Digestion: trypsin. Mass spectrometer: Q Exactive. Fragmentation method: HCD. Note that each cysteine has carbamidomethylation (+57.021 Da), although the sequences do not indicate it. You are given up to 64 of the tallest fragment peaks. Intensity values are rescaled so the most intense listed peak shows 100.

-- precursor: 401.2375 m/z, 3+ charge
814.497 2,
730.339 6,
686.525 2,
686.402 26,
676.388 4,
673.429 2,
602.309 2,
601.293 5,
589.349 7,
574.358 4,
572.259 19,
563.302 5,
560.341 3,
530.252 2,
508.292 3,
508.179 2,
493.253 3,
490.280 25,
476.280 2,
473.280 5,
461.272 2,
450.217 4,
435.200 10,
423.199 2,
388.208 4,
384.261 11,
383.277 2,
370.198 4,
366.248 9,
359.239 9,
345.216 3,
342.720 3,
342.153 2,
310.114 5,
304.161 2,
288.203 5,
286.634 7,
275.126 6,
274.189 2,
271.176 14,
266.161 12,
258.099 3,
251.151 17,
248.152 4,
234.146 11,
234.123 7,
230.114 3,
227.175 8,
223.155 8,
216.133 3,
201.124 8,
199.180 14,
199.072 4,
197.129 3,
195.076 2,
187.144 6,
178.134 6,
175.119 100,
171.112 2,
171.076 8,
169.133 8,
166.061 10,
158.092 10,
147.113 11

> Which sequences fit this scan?
LHHKPVMALR
Reliability: 0.99

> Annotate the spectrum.
175.119 is y1 | 288.203 is y2 | 359.239 is y3 | 490.280 is y4 | 589.349 is y5 | 686.402 is y6 | 814.497 is y7 | 476.280 is y8(2+) | 251.151 is b2 | 388.208 is b3 | 158.092 is y1-NH3 | 271.176 is y2-NH3 | 370.198 is b3-H2O | 223.155 is a2 | 169.133 is int. PV-CO | 197.129 is int. PV | 266.161 is int. HK | 275.126 is int. HH